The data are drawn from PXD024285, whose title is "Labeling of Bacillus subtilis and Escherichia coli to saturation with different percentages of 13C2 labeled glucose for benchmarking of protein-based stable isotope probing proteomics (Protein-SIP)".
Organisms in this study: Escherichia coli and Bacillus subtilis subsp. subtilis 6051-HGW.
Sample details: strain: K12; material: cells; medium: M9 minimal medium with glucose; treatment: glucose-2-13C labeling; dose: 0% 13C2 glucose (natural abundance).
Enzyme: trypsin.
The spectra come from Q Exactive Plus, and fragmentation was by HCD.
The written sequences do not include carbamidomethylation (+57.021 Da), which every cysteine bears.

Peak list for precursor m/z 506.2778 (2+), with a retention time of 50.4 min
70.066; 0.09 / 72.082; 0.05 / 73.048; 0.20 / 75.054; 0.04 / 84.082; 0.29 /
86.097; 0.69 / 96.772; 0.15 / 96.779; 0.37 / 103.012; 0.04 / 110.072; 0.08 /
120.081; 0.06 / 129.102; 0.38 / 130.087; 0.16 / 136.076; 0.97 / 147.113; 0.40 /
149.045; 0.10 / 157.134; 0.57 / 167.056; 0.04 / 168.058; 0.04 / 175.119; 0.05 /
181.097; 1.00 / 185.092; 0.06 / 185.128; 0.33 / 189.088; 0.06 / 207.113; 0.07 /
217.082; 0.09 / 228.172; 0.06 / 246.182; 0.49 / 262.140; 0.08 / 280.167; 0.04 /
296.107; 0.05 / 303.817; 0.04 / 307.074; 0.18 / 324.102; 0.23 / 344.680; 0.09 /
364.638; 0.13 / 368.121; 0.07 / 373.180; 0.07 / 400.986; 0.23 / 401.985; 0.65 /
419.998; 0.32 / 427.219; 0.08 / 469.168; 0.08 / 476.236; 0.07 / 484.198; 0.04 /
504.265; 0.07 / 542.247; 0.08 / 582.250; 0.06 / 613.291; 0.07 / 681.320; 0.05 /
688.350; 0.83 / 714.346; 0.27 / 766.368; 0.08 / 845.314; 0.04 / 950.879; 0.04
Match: ALLTHDDVK
Conf.: 99%
PTMs: none; Elemental formula: C44H74N12O15; Explained intensity: 38%; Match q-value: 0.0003; Order not shown by the fragments: A1-L2
Peak annotations:
72.082 imm. V
84.082 imm. K-NH3
86.097 imm. L/I
110.072 imm. H
129.102 y1-H2O
130.087 y1-NH3
147.113 y1
157.134 a2
185.128 b2
228.172 y2-H2O
246.182 y2
368.121 int HDD
469.168 int THDD
476.236 y4
613.291 y5
714.346 y6
766.368 b7